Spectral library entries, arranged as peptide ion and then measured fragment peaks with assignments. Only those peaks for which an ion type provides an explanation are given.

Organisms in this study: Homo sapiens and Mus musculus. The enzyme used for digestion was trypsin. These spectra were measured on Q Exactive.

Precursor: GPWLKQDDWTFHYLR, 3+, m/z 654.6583
101.071 29 immonium Q
110.071 35 immonium H
120.081 90 immonium F
127.087 52 a(2)
136.076 57 immonium Y
155.081 35 b(2)
159.091 100 immonium W
175.119 50 y(1)
294.665 22 y(4) 2+
341.160 47 b(3)
368.202 8 y(5) 2+
418.724 7 y(6) 2+
426.251 7 a(4)
451.270 37 y(3)
454.246 8 b(4)
511.762 9 y(7) 2+
588.326 43 y(4)
682.313 15 y(10)-NH3 2+
718.364 6 y(5)-NH3
735.396 48 y(5)
754.859 31 y(11) 2+
836.431 31 y(6)
940.451 8 b(8)
P(correct): 0.99

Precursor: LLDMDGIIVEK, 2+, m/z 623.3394
102.055 2 immonium E
104.053 5 immonium M
129.102 6 y(1)-H2O
130.086 3 y(1)-NH3
147.112 7 y(1)
171.112 2 int. GI
199.180 100 a(2)
201.123 3 int. LD-CO
227.175 17 b(2)
229.117 3 int. LD
247.074 2 int. DM
342.202 4 b(3)
362.100 10 int. DMD
399.223 2 int. DGII
417.178 2 int. MDGI
475.185 2 int. LDMD
488.307 6 y(4)
645.289 2 b(6)
658.412 9 y(6)
904.476 8 y(8)
1019.505 43 y(9)
1132.595 6 y(10)
P(correct): 0.90
Also possible: LLDDMGIIVEK (confidence 0.05)

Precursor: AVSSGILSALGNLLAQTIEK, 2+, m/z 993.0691
129.102 23 y(1)-H2O
130.086 7 y(1)-NH3
143.118 33 a(2)
147.112 27 y(1)
171.112 25 b(2)
240.133 9 b(3)-H2O
243.133 7 int. IE
258.144 41 b(3)
276.158 12 y(2)
285.155 7 int. LGN
317.180 24 a(4)
327.165 22 b(4)-H2O
345.174 19 b(4)
384.188 22 b(5)-H2O
389.237 8 y(3)
402.201 33 b(5)
487.289 28 a(6)
490.285 38 y(4)
497.270 27 b(6)-H2O
515.284 34 b(6)
600.345 9 y(11) 2+
601.320 9 y(5)-NH3
618.345 29 y(5)
628.359 7 b(7)
689.381 62 y(6)
768.413 10 b(9)-H2O
786.426 8 b(9)
802.463 30 y(7)
915.537 18 y(8)
1029.588 9 y(9)
1086.607 100 y(10)
1183.651 8 b(13)
1199.698 41 y(11)
1270.732 38 y(12)
1357.767 66 y(13)
1470.860 46 y(14)
P(correct): 0.99

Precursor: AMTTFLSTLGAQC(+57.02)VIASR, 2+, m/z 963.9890
104.053 3 immonium M
120.081 8 immonium F
175.090 6 a(2)
175.119 10 y(1)
203.084 11 b(2)
221.128 4 int. TF-CO
249.123 6 int. TF
262.150 11 y(2)
286.121 7 b(3)-H2O
304.132 5 b(3)
332.159 8 int. TTF-H2O
333.188 23 y(3)
344.195 3 int. TFL-H2O
350.171 4 int. TTF
362.205 4 int. TFL
387.168 12 b(4)-H2O
405.179 3 b(4)
446.271 14 y(4)
524.251 4 a(5)
545.339 5 y(5)
552.246 6 b(5)
647.318 8 b(6)-H2O
665.329 6 b(6)
705.373 10 y(6)
816.406 3 y(7)-NH3
833.427 16 y(7)
904.465 19 y(8)
944.463 3 y(9)-NH3
961.486 100 y(9)
1074.568 31 y(10)
1175.616 27 y(11)
1244.628 4 y(12)-H2O
1262.649 57 y(12)
1375.734 27 y(13)
1522.800 7 y(14)
P(correct): 0.99

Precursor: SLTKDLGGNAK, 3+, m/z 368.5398
129.102 99 y(1)-H2O
130.086 15 y(1)-NH3
147.112 22 y(1)
173.128 100 a(2)
183.112 13 b(2)-H2O
201.123 22 b(2)
218.149 7 y(2)
229.093 4 int. GGN
300.129 5 int. GGNA
332.191 7 y(3)
345.178 8 int. TKD
389.213 7 y(4)
401.724 6 y(8) 2+
430.264 8 b(4)
446.234 40 y(5)
452.249 5 y(9) 2+
545.292 3 b(5)
559.324 30 y(6)
674.344 29 y(7)
P(correct): 0.99